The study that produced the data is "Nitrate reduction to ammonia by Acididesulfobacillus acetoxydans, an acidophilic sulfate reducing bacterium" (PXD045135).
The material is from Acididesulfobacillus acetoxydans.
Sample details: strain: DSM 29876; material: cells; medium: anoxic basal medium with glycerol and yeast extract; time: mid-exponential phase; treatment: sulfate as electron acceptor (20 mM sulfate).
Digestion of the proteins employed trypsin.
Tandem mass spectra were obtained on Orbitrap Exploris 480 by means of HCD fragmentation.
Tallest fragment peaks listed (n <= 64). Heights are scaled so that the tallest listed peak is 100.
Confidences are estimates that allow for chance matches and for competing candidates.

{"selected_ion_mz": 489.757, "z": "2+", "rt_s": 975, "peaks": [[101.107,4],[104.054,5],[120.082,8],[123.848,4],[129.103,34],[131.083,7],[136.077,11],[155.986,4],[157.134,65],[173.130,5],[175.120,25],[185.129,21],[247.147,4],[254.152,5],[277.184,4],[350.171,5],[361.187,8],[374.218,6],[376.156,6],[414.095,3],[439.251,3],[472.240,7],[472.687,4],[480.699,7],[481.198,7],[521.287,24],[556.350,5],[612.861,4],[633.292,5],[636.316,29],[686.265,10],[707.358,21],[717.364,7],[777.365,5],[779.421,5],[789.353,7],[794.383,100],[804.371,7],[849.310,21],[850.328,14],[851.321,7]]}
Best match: ALSADFQAR
Est. probability: 0.99
Chemical formula: C42H67N13O14
Share of listed intensity explained: 58%
Protein: Exo-alpha-sialidase (DEACI_2063, A0A8S0Y4R9)
Protein positions: 343-351
Taxon: Acididesulfobacillus acetoxydans
Precursor neutral mass: 977.499 Da
Residues whose order the peaks leave open: A1-L2, Q7-A8
Fragment annotation: 120.082: imm F, 157.134: a2+, 175.120: y1+, 185.129: b2+, 254.152: b3-H2O+, 374.218: y3+, 521.287: y4+, 636.316: y5+, 707.358: y6+, 777.365: y7-NH3+, 794.383: y7+